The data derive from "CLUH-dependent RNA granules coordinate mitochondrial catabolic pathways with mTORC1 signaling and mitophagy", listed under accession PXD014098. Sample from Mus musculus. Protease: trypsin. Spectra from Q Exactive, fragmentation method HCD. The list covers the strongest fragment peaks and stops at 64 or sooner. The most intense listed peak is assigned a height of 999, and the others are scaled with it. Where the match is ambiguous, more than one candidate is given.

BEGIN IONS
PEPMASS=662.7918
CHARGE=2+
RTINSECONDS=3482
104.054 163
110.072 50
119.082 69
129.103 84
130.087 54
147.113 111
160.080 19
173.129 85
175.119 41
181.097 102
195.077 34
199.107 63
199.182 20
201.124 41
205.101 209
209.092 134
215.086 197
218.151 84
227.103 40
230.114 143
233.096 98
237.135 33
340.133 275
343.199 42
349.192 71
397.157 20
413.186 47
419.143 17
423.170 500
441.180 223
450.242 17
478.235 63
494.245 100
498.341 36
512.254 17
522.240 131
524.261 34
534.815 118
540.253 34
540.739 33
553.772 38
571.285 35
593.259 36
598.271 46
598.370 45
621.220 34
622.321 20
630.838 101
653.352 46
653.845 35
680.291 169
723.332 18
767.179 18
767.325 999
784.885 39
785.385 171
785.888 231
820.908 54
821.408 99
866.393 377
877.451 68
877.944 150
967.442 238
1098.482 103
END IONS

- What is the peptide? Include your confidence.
  EPMTVSSDQ[+0.9840]MAK
Chance of being right: 99%
Other possibilities: -

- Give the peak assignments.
  147.113 y1; 218.151 y2; 349.192 y3; 478.235 y4; 593.259 y5; 680.291 y6; 767.325 y7; 866.393 y8; 967.442 y9; 1098.482 y10; 598.271 y11^2; 227.103 b2; 129.103 y1-H2O; 130.087 y1-NH3; 201.124 y2-NH3; 540.739 y10-H2O^2; 209.092 b2-H2O; 340.133 b3-H2O; 441.180 b4-H2O; 540.253 b5-H2O; 199.107 a2; 205.101 internal-MT-CO; 215.086 internal-MT-H2O; 233.096 internal-MT; 419.143 internal-SSDQ[+0.9840]; 104.054 Imm-M

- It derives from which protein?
  Carbonic anhydrase 3 (Ca3, P16015), residues 213 to 224.